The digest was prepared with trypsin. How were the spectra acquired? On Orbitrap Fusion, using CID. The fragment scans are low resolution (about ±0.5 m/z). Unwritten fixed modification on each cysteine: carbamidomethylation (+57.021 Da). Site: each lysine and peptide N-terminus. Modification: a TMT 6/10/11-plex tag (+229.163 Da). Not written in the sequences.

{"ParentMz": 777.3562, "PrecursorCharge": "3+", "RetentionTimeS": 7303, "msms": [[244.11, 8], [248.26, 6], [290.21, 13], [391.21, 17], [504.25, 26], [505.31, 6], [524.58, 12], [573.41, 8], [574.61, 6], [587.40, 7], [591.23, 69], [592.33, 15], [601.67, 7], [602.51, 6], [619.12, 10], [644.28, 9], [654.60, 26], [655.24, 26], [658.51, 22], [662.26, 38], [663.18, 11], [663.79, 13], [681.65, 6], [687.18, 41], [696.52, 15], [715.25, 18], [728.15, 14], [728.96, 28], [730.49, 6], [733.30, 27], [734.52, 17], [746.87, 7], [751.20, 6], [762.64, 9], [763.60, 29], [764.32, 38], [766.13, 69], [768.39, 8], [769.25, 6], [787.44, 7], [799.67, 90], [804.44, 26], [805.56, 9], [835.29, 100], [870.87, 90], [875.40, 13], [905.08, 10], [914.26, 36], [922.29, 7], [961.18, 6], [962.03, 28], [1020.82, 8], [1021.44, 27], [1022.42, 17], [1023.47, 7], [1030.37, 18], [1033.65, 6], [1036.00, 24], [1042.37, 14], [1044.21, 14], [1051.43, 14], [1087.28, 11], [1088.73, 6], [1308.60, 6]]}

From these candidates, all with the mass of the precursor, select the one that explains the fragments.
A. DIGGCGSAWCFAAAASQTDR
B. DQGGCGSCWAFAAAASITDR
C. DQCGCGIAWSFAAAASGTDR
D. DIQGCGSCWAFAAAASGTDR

Answer: B
Ion matches (b and y): 4 for A, 14 for B, 3 for C and 3 for D.

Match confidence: almost certain, 99%
Peak annotations: 290.21: y2; 391.21: y3; 504.25: y4; 505.31: y4 isotope; 587.40: b4; 591.23: y5; 592.33: y5 isotope; 644.28: y6-H2O; 655.24: b10^2+; 662.26: y6; 663.18: y6 isotope; 715.25: y7-H2O; 728.15: b11^2+; 733.30: y7; 763.60: b12^2+ or y14^2+; 799.67: b13^2+; 804.44: y8; 805.56: y8 isotope; 835.29: b14^2+; 870.87: b15^2+; 875.40: y9; 905.08: b16-H2O^2+; 914.26: b16^2+; 1021.44: b18^2+; 1051.43: b8; 1308.60: b10